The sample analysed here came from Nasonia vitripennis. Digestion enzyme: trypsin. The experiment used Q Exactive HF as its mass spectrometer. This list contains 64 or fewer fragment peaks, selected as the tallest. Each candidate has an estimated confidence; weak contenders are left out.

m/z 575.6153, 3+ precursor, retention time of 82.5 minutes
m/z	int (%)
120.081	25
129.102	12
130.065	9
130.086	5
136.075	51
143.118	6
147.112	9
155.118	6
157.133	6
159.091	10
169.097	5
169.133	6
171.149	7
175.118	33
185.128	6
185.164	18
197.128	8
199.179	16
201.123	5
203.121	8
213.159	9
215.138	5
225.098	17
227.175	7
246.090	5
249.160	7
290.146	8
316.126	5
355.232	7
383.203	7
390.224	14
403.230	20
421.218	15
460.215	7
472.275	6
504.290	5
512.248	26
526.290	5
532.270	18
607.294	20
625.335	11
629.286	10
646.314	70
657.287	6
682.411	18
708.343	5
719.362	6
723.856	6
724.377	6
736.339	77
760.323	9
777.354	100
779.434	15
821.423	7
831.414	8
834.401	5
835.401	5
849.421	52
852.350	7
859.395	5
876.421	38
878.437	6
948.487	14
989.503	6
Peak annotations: y1 +R (175.118), y2 +D (290.146), y3 +L (403.230), y4 +E (532.270), y5 +N (646.314), y6 +M (777.354), y7 +V (876.421), y8 +I (989.503), b2 +SH (225.098), b4 +PV (421.218), b5 +W (607.294), b6 +E (736.339), b7 +I (849.421), b8 +V (948.487), y5-NH3 (629.286), y6-NH3 (760.323), y7-NH3 (859.395), b7-H2O (831.414), a6 (708.343), a7 (821.423), int PV-CO (169.133), int IV-CO (185.164), int PV (197.128), int IV (213.159), int MN (246.090), int WE (316.126), int PVW (383.203), int PVWE (512.248), int PVWEI (625.335), imm W (159.091)
Suggested sequence: SHPVWEIVMNELDR
Match confidence: fairly high, 90%
Not ruled out: none found
Elemental formula: C76H117N21O23S
Calculated monoisotopic mass: 1723.8352 Da
Precursor mass error: -6.4 ppm
Share of listed intensity explained: 67%
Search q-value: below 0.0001
Species: Nasonia vitripennis
Measured neutral mass: 1723.824 Da